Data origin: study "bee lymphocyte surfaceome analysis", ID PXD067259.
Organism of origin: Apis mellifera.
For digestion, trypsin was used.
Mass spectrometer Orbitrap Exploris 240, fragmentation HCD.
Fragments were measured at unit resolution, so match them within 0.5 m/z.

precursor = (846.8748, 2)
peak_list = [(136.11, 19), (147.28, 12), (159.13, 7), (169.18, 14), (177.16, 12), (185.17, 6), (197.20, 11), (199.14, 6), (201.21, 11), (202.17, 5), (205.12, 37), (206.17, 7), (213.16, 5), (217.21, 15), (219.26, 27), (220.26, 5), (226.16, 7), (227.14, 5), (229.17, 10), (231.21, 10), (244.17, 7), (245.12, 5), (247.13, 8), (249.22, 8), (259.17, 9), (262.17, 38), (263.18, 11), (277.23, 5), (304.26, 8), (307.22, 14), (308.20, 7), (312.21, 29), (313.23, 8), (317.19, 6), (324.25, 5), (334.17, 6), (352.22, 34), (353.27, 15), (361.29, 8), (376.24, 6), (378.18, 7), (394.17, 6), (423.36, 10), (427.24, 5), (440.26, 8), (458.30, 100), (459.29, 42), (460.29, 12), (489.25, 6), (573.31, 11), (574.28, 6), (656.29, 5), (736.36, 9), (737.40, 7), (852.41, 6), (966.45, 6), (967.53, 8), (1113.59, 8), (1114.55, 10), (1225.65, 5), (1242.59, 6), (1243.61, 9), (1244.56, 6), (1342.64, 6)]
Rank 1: FGFVEFDDYDPVDK (prob. 0.99)
Chemical formula: C80H105N15O26; Calculated monoisotopic mass: 1691.7355 Da; Explained intensity: 50%; Cleavages seen: 11 of 13; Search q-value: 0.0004; Protein match: Heterogeneous nuclear ribonucleoprotein A1, A2/B1 homolog isoform X1 (552027, A0A7M7GPH2); Residues: 151-164; Taxon: Apis mellifera; Specificity: one end was not made by the enzyme
Fragment ions: 458.30: y4; 459.29: y4 M+1; 262.17: y2; 205.12: b2; 352.22: b3; 136.11: imm. Y; 147.28: y1; 177.16: a2; 573.31: y5; 423.36: a4; 736.36: y6; 1113.59: y9; 440.26: y4-H2O; 361.29: y3; 244.17: y2-H2O; 334.17: b3-H2O; 966.45: y8; 1242.59: y10; 324.25: a3; 1225.65: y10-NH3